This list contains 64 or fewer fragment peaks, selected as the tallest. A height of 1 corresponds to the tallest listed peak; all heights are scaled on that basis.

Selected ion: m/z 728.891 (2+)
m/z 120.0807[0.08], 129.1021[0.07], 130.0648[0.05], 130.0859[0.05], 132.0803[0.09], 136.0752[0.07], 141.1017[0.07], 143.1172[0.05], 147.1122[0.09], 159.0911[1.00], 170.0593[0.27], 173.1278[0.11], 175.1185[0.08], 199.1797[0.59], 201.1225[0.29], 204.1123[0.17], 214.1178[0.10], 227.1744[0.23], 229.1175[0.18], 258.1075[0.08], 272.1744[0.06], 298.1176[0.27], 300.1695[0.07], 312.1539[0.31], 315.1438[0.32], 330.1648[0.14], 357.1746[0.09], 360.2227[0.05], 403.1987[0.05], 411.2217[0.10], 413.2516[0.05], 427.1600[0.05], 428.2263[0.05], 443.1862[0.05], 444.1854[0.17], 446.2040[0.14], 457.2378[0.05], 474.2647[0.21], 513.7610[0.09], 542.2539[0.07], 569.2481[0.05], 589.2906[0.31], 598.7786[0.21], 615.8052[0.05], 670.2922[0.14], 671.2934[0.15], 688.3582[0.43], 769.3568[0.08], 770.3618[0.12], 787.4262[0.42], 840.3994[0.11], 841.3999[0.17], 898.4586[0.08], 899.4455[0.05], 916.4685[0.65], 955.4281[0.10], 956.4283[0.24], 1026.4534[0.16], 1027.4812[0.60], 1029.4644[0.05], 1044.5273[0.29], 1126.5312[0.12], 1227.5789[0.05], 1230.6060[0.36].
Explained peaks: y1 147.1122 | y3 360.2227 | y4 474.2647 | y5 589.2906 | y6 688.3582 | y7 787.4262 | y8 916.4685 | y9 1044.5273 | y10 1230.6060 | y10^2 615.8052 | b2 227.1744 | b3 413.2516 | y1-H2O 129.1021 | y1-NH3 130.0859 | y4-NH3 457.2378 | y8-H2O 898.4586 | y8-NH3 899.4455 | y9-H2O^2 513.7610 | a2 199.1797 | internal-EV-CO 201.1225 | internal-NV 214.1178 | internal-EV 229.1175 | internal-QE 258.1075 | internal-IW-CO 272.1744 | internal-IW 300.1695 | internal-WQ 315.1438 | internal-QEV 357.1746 | internal-IWQ 428.2263 | internal-VDNN 443.1862 | internal-WQE 444.1854 | imm W 159.0911
First choice: IIWQEVVDNNVK, 99%
Mods: none | Elemental formula: C66H105N17O20 | Matched intensity: 59% | Bond coverage: 9 of 11 | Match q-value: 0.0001 | Protein: Beta-hexosaminidase (LOC116287940, A0A6P8HD84) | Termini: one end was not made by the enzyme

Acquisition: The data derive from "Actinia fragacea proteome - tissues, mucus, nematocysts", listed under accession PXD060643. The sample was prepared from Actinia fragacea. Conditions of this sample: extract: SDT buffer protein extract, trypsin digest. Digestion protease: trypsin. Instrument and fragmentation method: Q Exactive HF, HCD.